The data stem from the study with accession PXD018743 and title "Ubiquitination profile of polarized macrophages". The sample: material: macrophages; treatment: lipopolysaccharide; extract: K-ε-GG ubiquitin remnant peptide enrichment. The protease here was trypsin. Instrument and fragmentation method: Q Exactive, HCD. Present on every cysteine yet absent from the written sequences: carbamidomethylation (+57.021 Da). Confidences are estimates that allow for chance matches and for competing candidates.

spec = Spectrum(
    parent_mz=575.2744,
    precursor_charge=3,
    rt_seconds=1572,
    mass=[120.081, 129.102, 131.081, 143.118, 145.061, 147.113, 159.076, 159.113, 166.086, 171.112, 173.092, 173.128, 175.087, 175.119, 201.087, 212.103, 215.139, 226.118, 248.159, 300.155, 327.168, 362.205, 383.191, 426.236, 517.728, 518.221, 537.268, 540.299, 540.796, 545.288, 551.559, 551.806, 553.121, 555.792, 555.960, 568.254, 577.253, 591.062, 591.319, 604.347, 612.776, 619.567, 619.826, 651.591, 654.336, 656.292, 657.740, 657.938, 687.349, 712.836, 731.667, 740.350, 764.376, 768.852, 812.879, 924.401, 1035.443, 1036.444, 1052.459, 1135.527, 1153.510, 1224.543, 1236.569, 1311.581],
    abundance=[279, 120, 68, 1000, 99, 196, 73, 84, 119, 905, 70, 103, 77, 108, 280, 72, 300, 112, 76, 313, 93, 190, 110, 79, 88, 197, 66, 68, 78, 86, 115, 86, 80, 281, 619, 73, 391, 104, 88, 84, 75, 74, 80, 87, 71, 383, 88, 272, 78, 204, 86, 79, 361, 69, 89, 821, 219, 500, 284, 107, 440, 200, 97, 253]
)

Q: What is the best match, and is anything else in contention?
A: VAELSATQCCK(gg)NTK (prob. 99%)

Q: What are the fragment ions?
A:
129.10	y1-H2O
131.08	int SA-CO
143.12	a2
147.11	y1
159.08	int SA
171.11	b2
173.09	y3-NH3++
201.09	int AE
248.16	y2
300.16	b3
362.21	y3
517.73	y7-H2O++
518.22	y7-NH3++
568.25	y8-H2O++
577.25	y8++
604.35	y4
612.78	y9++
654.34	b7-H2O
656.29	y10++
712.84	y11++
764.38	y5
768.85	y12-NH3++
812.88	y13++
924.40	y6
1035.44	y7-NH3
1052.46	y7
1153.51	y8
1224.54	y9
1311.58	y10

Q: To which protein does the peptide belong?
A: DDB1- and CUL4-associated factor 8 (Dcaf8, Q8N7N5), residues 258 to 271.